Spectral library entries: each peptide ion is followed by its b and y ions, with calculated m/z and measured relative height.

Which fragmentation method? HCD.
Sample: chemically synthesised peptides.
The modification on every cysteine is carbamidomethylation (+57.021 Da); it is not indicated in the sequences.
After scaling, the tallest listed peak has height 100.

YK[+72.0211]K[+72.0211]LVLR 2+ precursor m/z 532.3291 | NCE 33
175.12 15 y1
288.20 11 y2
350.74 2 y5++
364.19 16 b2
387.27 14 y3
450.80 14 y6++
500.36 34 y4
564.30 10 b3
677.39 2 b4
700.47 100 y5
776.46 1 b5
900.59 31 y6

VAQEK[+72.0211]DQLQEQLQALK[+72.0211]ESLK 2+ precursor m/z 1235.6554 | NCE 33
147.11 44 y1
171.11 26 b2
260.20 20 y2
299.17 45 b3
347.23 57 y3
428.21 25 b4
476.27 62 y4
628.33 28 b5
676.39 100 y5
743.36 26 b6
789.47 56 y6
860.51 58 y7
871.42 18 b7
984.50 16 b8
988.57 39 y8
1101.65 20 y9
1229.71 19 y10
1358.75 34 y11
1486.81 25 y12

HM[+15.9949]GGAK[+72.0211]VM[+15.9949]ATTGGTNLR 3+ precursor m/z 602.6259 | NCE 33
175.12 56 y1
285.10 14 b2
288.20 11 y2
335.65 48 b6++
385.19 23 b7++
402.25 6 y3
458.70 29 b8++
470.18 15 b5
503.29 6 y4
544.75 3 b10++
560.32 20 y5
617.34 85 y6
670.30 70 b6
718.38 100 y7
769.37 72 b7
819.43 70 y8
890.47 86 y9
916.40 8 b8
987.44 5 b9
1037.50 14 y10

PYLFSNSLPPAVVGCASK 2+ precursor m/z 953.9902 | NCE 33
147.11 3 y1
234.14 5 y2
261.12 51 b2
305.18 3 y3
374.21 30 b3
465.21 5 y4
521.28 6 b4
522.23 19 y5
608.31 3 b5
621.30 17 y6
720.37 8 y7
722.35 3 b6
791.41 4 y8
809.38 3 b7
888.46 11 y9
922.47 2 b8
985.51 100 y10
1098.60 7 y11
1185.63 5 y12
1187.61 2 b11
1299.67 3 y13
1386.70 5 y14
1533.77 2 y15

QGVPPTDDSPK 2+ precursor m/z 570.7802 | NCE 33
147.11 100 y1
186.09 31 b2
244.17 7 y2
285.16 22 b3
331.20 5 y3
380.18 4 y7++
428.71 31 y8++
446.22 7 y4
478.24 22 y9++
506.75 11 y10++
561.25 4 y5
759.35 22 y7
856.40 64 y8
955.47 7 y9

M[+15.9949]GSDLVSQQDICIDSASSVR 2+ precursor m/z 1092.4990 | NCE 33
175.12 100 y1
205.06 31 b2
407.12 53 b4
520.21 43 b5
606.32 64 y6
721.35 48 y7
834.43 26 y8

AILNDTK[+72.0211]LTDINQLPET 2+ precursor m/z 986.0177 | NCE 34
120.07 2 y1
185.13 11 b2
249.11 6 y2
298.21 4 b3
346.16 100 y3
412.26 3 b4
459.24 8 y4
527.28 4 b5
628.33 7 b6
828.45 8 b7
941.53 4 b8
1157.60 7 b10

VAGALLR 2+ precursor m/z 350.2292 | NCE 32
171.11 30 b2
175.12 18 y1
228.13 6 b3
288.20 6 y2
299.17 1 b4
300.70 1 y6++
401.29 7 y3
472.32 6 y4
529.35 100 y5
600.38 72 y6